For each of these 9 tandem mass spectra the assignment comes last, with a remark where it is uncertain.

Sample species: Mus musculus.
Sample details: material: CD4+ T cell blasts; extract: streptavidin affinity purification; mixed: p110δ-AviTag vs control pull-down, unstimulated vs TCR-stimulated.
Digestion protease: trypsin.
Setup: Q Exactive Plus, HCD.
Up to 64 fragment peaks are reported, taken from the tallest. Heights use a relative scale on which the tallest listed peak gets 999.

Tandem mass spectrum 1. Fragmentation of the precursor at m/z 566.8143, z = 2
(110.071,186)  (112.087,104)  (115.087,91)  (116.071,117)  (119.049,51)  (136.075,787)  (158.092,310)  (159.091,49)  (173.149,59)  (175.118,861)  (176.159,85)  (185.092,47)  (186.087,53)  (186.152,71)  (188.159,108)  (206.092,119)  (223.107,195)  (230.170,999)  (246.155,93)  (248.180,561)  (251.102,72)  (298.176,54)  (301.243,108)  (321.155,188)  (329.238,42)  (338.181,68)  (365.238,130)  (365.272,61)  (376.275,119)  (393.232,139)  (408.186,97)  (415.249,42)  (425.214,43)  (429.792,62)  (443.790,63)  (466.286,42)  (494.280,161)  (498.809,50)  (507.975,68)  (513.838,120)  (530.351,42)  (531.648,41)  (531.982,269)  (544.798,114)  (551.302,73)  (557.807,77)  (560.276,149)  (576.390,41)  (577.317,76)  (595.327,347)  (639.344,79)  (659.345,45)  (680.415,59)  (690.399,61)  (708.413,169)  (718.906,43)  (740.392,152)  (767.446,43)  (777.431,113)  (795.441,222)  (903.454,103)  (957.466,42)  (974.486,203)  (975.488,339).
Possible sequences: {"[TMT6plex]-YTTLSYR": "secure, 99%"}
Monoisotopic mass: 1131.6127 Da; Bonds covered: 6 of 6; Residues the ladder does not order: none
Assigned peaks:
m/z 112.09: imm R-NH3
m/z 136.08: imm Y
m/z 158.09: y(1)-NH3+
m/z 175.12: y(1)+
m/z 223.11: internal SY-CO
m/z 230.17: intact tag
m/z 251.10: internal SY
m/z 321.16: y(2)-NH3+
m/z 338.18: y(2)+
m/z 365.24: a(1)+
m/z 393.23: b(1)+
m/z 408.19: y(3)-NH3+
m/z 425.21: y(3)+
m/z 466.29: a(2)+
m/z 494.28: b(2)+
m/z 557.81: parent-H2O++
m/z 577.32: b(3)-H2O+
m/z 595.33: b(3)+
m/z 639.34: y(5)+
m/z 680.42: a(4)+
m/z 690.40: b(4)-H2O+
m/z 708.41: b(4)+
m/z 740.39: y(6)+
m/z 767.45: a(5)+
m/z 777.43: b(5)-H2O+
m/z 795.44: b(5)+

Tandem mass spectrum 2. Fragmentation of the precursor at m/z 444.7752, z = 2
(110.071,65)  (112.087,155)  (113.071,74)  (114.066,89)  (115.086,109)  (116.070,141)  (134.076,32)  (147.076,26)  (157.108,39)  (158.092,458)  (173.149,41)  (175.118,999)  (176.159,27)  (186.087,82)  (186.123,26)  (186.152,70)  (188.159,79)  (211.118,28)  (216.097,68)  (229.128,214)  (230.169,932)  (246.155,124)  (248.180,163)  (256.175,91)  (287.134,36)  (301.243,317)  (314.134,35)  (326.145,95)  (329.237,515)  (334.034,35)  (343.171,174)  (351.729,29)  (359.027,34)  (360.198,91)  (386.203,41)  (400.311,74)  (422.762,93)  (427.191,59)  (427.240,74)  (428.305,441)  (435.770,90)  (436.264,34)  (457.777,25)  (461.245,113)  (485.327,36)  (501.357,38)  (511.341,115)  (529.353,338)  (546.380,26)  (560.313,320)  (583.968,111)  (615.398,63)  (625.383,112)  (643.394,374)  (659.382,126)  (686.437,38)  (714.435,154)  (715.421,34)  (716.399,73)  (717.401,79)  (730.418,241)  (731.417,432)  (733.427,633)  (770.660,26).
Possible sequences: {"[TMT6plex]-VLSGGAR": "uncertain, 60%", "another sequence or form": "uncertain, 40%"}
Assigned peaks:
m/z 112.09: imm R-NH3
m/z 157.11: y(1)-H2O+
m/z 158.09: y(1)-NH3+
m/z 175.12: y(1)+
m/z 186.09: internal GGA
m/z 229.13: y(2)-NH3+
m/z 230.17: intact tag
m/z 246.16: y(2)+
m/z 301.24: a(1)+
m/z 329.24: b(1)+
m/z 343.17: y(4)-NH3+
m/z 360.20: y(4)+
m/z 435.77: parent-H2O++
m/z 436.26: parent-NH3++
m/z 501.36: a(3)+
m/z 511.34: b(3)-H2O+
m/z 529.35: b(3)+
m/z 560.31: y(6)+
m/z 615.40: a(5)+
m/z 625.38: b(5)-H2O+
m/z 643.39: b(5)+
m/z 686.44: a(6)+
m/z 714.44: b(6)+

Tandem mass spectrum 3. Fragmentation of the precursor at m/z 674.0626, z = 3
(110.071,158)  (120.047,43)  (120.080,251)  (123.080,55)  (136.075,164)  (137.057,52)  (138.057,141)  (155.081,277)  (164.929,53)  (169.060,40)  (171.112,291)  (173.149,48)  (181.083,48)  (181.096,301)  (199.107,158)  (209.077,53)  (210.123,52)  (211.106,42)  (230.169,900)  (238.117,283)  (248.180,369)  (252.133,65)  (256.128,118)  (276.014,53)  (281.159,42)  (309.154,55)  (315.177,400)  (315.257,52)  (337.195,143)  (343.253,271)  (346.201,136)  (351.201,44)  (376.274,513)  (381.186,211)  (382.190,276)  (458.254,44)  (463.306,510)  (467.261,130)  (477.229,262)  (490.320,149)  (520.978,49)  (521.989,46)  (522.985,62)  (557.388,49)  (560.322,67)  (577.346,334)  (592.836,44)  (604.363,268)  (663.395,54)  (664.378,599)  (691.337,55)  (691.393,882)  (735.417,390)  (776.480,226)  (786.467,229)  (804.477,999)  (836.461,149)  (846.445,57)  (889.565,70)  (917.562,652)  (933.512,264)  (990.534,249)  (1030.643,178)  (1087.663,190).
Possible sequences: {"[TMT6plex]-LFNSLLLGPTASNSK[TMT6plex]": "secure, 99%"}
Monoisotopic mass: 2019.1770 Da; Bonds covered: 14 of 14; Taxon: Mus musculus; Residues the ladder does not order: none
Assigned peaks:
m/z 120.08: imm F
m/z 155.08: internal GP
m/z 171.11: internal LG
m/z 181.10: internal PT-H2O
m/z 199.11: internal PT
m/z 230.17: intact tag
m/z 238.12: internal GPT-H2O
m/z 256.13: internal GPT
m/z 315.26: a(1)+
m/z 343.25: b(1)+
m/z 376.27: y(1)+
m/z 458.25: y(7)-H2O++
m/z 463.31: y(2)+
m/z 467.26: y(7)++
m/z 490.32: b(2)+
m/z 560.32: y(3)-NH3+
m/z 577.35: y(3)+
m/z 604.36: b(3)+
m/z 663.40: a(4)+
m/z 664.38: y(4)+
m/z 691.39: b(4)+
m/z 735.42: y(5)+
m/z 776.48: a(5)+
m/z 786.47: b(5)-H2O+
m/z 804.48: b(5)+
m/z 836.46: y(6)+
m/z 889.57: a(6)+
m/z 917.56: b(6)+
m/z 933.51: y(7)+
m/z 990.53: y(8)+
m/z 1030.64: b(7)+
m/z 1087.66: b(8)+

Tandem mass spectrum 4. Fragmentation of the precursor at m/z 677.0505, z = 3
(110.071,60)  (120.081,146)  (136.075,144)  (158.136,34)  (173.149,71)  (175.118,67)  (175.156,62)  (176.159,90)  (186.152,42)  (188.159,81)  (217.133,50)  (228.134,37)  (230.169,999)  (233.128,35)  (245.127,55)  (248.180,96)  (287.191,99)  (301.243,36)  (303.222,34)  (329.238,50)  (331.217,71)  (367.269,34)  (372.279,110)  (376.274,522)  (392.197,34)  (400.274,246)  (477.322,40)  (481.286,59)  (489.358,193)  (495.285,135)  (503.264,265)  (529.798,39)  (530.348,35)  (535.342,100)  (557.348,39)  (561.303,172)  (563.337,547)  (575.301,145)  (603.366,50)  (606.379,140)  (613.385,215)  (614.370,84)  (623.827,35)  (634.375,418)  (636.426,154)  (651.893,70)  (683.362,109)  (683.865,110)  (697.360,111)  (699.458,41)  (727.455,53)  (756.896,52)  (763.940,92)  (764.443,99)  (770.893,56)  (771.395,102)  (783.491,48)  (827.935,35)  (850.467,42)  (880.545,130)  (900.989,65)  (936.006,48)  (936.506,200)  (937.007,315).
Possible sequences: {"[TMT6plex]-TGDK[TMT6plex]EC[Carbamidomethyl]PFFIK[TMT6plex]": "secure, 99%"}
Monoisotopic mass: 2028.1323 Da; Bonds covered: 8 of 10; Taxon: Mus musculus; Residues the ladder does not order: G2-D3, K4-E5
Assigned peaks:
m/z 120.08: imm F
m/z 230.17: intact tag
m/z 303.22: a(1)+
m/z 331.22: b(1)+
m/z 376.27: y(1)+
m/z 392.20: internal PFF
m/z 489.36: y(2)+
m/z 495.29: b(5)++
m/z 503.26: b(3)+
m/z 575.30: b(6)++
m/z 623.83: b(7)++
m/z 636.43: y(3)+
m/z 697.36: b(8)++
m/z 763.94: y(8)++
m/z 764.44: y(8)++ M+1
m/z 770.89: b(9)++
m/z 771.40: b(9)++ M+1
m/z 783.49: y(4)+
m/z 880.55: y(5)+

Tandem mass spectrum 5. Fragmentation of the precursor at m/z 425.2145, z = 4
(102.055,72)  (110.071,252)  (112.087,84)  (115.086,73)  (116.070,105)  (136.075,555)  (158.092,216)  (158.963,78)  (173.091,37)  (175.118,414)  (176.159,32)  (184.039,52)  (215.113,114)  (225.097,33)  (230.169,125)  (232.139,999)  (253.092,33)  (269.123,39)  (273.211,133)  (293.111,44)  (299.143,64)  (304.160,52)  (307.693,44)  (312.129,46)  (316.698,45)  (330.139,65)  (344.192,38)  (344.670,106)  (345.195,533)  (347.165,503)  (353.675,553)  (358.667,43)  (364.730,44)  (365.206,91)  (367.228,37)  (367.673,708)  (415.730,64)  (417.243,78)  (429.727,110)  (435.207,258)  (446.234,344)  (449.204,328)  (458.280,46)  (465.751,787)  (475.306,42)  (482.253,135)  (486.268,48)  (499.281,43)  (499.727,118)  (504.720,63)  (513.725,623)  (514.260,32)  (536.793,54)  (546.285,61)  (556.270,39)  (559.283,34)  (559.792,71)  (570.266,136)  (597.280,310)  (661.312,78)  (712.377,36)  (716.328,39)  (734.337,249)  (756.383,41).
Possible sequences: {"[TMT6plex]-HDDHYELIVDGR": "secure, 99%"}
Monoisotopic mass: 1696.8372 Da; Bonds covered: 11 of 11; Taxon: Mus musculus; Residues the ladder does not order: none
Assigned peaks:
m/z 102.06: imm E
m/z 110.07: imm H
m/z 112.09: imm R-NH3
m/z 136.08: imm Y
m/z 158.09: y(1)-NH3+
m/z 175.12: y(1)+
m/z 215.11: y(2)-NH3+
m/z 225.10: internal DH-CO
m/z 230.17: intact tag
m/z 232.14: y(2)+
m/z 253.09: internal DH
m/z 293.11: internal YE
m/z 299.14: b(3)++
m/z 330.14: y(3)-NH3+
m/z 347.17: y(3)+
m/z 358.67: b(4)-H2O++
m/z 367.23: b(1)+
m/z 367.67: b(4)++
m/z 446.23: y(4)+
m/z 449.20: b(5)++
m/z 482.25: b(2)+
m/z 504.72: b(6)-H2O++
m/z 513.73: b(6)++
m/z 570.27: b(7)++
m/z 597.28: b(3)+
m/z 716.33: b(4)-H2O+
m/z 734.34: b(4)+

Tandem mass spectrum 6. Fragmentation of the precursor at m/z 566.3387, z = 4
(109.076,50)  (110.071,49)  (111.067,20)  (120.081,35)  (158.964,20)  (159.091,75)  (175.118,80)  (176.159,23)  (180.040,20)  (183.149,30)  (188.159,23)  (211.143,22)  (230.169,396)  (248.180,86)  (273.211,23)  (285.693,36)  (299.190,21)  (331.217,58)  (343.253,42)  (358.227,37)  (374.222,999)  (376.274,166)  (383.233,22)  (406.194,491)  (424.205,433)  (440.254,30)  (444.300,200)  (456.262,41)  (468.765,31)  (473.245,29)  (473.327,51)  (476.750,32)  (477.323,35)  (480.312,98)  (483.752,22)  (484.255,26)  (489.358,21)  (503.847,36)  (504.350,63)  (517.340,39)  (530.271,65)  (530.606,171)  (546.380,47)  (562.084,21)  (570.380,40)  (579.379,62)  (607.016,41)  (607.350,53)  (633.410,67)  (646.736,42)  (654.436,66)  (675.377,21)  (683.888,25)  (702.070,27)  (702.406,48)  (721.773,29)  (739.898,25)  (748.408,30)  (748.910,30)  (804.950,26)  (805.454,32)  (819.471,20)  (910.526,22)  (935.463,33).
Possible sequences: {"[TMT6plex]-TLPILEGK[TMT6plex]PPERPSNR": "probable, 90%"}
Monoisotopic mass: 2261.3261 Da; Bonds covered: 8 of 15; Taxon: Mus musculus; Residues the ladder does not order: P3-I4, G7-K8, P9-R12, P13-N15
Assigned peaks:
m/z 175.12: y(1)+
m/z 230.17: intact tag
m/z 331.22: b(1)+
m/z 444.30: b(2)+
m/z 456.26: y(10)+++
m/z 473.25: y(4)+
m/z 476.75: y(8)++
m/z 562.08: parent-NH3++++
m/z 607.02: y(14)+++
m/z 607.35: y(14)+++ M+1
m/z 654.44: b(4)+
m/z 675.38: y(10)-NH3++
m/z 683.89: y(10)++
m/z 739.90: y(11)-NH3++
m/z 748.41: y(11)++
m/z 748.91: y(11)++ M+1
m/z 804.95: y(12)++
m/z 805.45: y(12)++ M+1
m/z 935.46: y(8)-NH3+

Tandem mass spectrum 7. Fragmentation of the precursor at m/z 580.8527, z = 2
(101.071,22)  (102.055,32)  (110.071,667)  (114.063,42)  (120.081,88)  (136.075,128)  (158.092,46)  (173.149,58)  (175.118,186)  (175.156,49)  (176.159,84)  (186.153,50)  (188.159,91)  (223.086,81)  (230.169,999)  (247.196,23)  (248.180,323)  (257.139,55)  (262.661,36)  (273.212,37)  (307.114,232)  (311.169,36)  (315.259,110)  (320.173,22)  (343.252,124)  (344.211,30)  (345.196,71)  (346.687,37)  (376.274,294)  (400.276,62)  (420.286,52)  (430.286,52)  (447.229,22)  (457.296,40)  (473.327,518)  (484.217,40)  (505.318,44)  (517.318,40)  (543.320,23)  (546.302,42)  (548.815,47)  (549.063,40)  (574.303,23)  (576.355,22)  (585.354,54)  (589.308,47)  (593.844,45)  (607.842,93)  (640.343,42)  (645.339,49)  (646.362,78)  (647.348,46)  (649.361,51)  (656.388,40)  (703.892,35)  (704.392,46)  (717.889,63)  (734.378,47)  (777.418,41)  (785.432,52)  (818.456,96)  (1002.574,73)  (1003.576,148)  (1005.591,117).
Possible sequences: {"[TMT6plex]-LGGQAEK[TMT6plex]": "probable, 90%"}
Monoisotopic mass: 1159.6967 Da; Bonds covered: 6 of 6; Taxon: Mus musculus; Residues the ladder does not order: none
Assigned peaks:
m/z 101.07: imm Q
m/z 102.06: imm E
m/z 230.17: intact tag
m/z 315.26: a(1)+
m/z 343.25: b(1)+
m/z 376.27: y(1)+
m/z 400.28: b(2)+
m/z 457.30: b(3)+
m/z 505.32: y(2)+
m/z 576.36: y(3)+
m/z 585.35: b(4)+
m/z 656.39: b(5)+
m/z 785.43: b(6)+
m/z 818.46: y(6)+

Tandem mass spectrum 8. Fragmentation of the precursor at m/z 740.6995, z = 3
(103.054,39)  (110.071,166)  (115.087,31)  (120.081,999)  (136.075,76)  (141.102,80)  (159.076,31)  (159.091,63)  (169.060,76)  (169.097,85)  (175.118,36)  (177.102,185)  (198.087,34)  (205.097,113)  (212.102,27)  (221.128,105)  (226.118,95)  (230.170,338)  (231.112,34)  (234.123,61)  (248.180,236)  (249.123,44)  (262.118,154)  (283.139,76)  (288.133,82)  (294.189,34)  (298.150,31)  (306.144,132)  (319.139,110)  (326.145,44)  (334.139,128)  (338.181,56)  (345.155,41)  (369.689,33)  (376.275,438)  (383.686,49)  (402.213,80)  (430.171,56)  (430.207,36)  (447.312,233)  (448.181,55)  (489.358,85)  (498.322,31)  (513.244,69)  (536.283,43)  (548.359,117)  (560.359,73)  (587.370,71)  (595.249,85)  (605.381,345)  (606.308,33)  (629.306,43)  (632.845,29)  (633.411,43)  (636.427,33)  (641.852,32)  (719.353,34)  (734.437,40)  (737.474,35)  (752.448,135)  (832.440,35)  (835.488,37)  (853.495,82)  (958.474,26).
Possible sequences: {"[Acetyl]-SGFNFGGTGAPAGGFTFGTAK[TMT6plex]": "secure, 99%"}
Monoisotopic mass: 2219.0850 Da; Bonds covered: 10 of 20; Taxon: Mus musculus; Residues the ladder does not order: S1-F3, G6-A10, P11-F15
Assigned peaks:
m/z 120.08: imm F
m/z 141.10: internal AP-CO
m/z 159.08: a(2)+
m/z 169.06: b(2)-H2O+
m/z 169.10: internal AP
m/z 177.10: internal GF-CO
m/z 205.10: internal GF
m/z 221.13: internal FT-CO
m/z 226.12: internal GAP
m/z 230.17: intact tag
m/z 231.11: internal FT-H2O
m/z 234.12: internal FN-CO
m/z 249.12: internal FT
m/z 262.12: internal FN
m/z 283.14: internal PAGG
m/z 294.19: y(4)-H2O++
m/z 306.14: a(3)+
m/z 319.14: internal GFN
m/z 334.14: b(3)+
m/z 376.28: y(1)+
m/z 430.17: b(4)-H2O+
m/z 430.21: internal PAGGF
m/z 447.31: y(2)+
m/z 448.18: b(4)+
m/z 548.36: y(3)+
m/z 587.37: y(4)-H2O+
m/z 595.25: b(5)+
m/z 605.38: y(4)+
m/z 632.85: y(11)-H2O++
m/z 641.85: y(11)++
m/z 734.44: y(5)-H2O+
m/z 752.45: y(5)+
m/z 835.49: y(6)-H2O+
m/z 853.50: y(6)+

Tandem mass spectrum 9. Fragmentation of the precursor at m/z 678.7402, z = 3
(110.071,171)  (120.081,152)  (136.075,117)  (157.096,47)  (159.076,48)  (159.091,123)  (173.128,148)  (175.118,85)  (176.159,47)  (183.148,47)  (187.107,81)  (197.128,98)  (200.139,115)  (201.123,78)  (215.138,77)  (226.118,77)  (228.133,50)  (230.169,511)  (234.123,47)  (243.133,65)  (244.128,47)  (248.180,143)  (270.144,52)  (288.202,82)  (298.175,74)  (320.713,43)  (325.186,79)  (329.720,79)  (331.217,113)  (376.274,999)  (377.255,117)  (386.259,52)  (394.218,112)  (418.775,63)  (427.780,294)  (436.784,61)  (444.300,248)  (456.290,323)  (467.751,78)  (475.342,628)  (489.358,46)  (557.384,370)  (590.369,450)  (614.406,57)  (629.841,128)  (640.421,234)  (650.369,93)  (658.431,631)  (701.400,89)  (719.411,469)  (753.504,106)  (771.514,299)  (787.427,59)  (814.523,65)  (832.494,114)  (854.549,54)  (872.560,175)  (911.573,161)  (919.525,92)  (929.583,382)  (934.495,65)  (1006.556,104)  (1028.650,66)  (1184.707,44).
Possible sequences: {"[TMT6plex]-TILTLTGVSSLEDVK[TMT6plex]": "secure, 99%"}
Monoisotopic mass: 2033.2026 Da; Bonds covered: 14 of 14; Taxon: Mus musculus; Residues the ladder does not order: none
Assigned peaks:
m/z 157.10: internal GV
m/z 159.08: internal TG
m/z 173.13: internal SL-CO
m/z 187.11: internal VS
m/z 197.13: internal LT-H2O
m/z 201.12: internal SL
m/z 215.14: internal LT
m/z 226.12: internal GVS-H2O
m/z 230.17: intact tag
m/z 243.13: internal LE
m/z 244.13: internal GVS
m/z 331.22: b(1)+
m/z 376.27: y(1)+
m/z 444.30: b(2)+
m/z 475.34: y(2)+
m/z 557.38: b(3)+
m/z 590.37: y(3)+
m/z 640.42: b(4)-H2O+
m/z 658.43: b(4)+
m/z 701.40: y(4)-H2O+
m/z 719.41: y(4)+
m/z 753.50: b(5)-H2O+
m/z 771.51: b(5)+
m/z 832.49: y(5)+
m/z 854.55: b(6)-H2O+
m/z 872.56: b(6)+
m/z 911.57: b(7)-H2O+
m/z 919.53: y(6)+
m/z 929.58: b(7)+
m/z 1006.56: y(7)+
m/z 1028.65: b(8)+
m/z 1184.71: b(10)-H2O+